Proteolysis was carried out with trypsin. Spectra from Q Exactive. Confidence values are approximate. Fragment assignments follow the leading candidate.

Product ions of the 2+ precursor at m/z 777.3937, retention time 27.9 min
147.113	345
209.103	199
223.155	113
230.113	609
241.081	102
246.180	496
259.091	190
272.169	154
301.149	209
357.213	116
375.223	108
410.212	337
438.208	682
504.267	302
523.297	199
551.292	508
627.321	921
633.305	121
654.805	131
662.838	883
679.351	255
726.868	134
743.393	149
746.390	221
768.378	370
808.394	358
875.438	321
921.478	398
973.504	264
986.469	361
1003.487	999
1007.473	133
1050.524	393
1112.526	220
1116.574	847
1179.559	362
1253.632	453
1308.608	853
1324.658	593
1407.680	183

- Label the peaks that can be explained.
  y1 147.113
internal-AH 209.103
b2 230.113
internal-EE-H2O 241.081
y2 246.180
internal-EE 259.091
b3 301.149
y3-H2O 357.213
y3 375.223
a4 410.212
b4 438.208
y4 504.267
a5 523.297
b5 551.292
y10++ 627.321
y5 633.305
b11++ 654.805
y11++ 662.838
b6 679.351
y12++ 726.868
y6 746.390
b7 808.394
y7 875.438
b8 921.478
y8-NH3 986.469
y8 1003.487
b9 1050.524
y9 1116.574
b10 1179.559
y10 1253.632
b11 1308.608
y11 1324.658
b12 1407.680

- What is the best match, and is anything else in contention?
  TQAHIQELEEEVK
Confidence in the match: very strong, 99%

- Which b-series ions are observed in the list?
  b2, b3, b4, b5, b6, b7, b8, b9, b10, b11 and b12.

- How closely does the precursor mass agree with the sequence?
  The m/z calculates to 777.3939, so the error is -0.3 ppm.

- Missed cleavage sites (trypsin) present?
  There are none.

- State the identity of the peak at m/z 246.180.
  m/z 246.180 is y2: the last 2 residues (VK), charge 1+.